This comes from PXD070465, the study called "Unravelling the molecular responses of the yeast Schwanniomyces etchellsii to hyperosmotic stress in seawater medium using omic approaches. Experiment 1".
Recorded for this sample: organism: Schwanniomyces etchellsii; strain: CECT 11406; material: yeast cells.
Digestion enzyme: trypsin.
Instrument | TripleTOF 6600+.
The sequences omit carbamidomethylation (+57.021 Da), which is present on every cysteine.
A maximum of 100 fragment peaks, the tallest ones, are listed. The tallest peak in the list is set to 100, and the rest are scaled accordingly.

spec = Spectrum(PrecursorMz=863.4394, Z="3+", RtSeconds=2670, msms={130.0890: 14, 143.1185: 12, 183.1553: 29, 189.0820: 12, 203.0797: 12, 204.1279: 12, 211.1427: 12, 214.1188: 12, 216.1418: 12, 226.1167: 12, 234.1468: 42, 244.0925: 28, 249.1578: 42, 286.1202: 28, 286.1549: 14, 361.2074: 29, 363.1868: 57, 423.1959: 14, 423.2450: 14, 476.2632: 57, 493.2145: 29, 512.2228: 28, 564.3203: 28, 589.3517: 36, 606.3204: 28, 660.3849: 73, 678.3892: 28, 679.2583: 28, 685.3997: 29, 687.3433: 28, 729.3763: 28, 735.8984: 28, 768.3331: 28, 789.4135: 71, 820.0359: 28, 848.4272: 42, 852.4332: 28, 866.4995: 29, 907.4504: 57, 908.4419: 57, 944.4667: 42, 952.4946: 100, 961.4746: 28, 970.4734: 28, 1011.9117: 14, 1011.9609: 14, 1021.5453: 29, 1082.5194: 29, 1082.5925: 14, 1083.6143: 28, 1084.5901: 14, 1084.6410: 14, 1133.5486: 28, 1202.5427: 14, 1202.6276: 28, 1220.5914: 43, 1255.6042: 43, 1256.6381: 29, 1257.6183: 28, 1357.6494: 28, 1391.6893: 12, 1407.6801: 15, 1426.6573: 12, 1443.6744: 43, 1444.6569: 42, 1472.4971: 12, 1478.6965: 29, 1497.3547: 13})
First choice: IYNSIQELLASTSSEYEAIIESK
Confidence in the match: 0.90
PTMs: none
Calculated monoisotopic mass: 2587.2905 Da
Precursor error: +2.3 ppm
Share of listed intensity explained: 30%
Bond coverage: 9 of 22
Observed mass: 2587.296 Da
Identified fragments:
| m/z | ion |
|---|---|
| 234.1468 | y2 |
| 363.1868 | y3 |
| 476.2632 | y4 |
| 589.3517 | y5 |
| 660.3849 | y6 |
| 952.4946 | y8 |
| 1255.6042 | y11 |
| 1443.6744 | y13 |
| 848.4272 | b7 |
| 1426.6573 | y13-NH3 |
| 944.4667 | b8-NH3 |
| 249.1578 | a2 |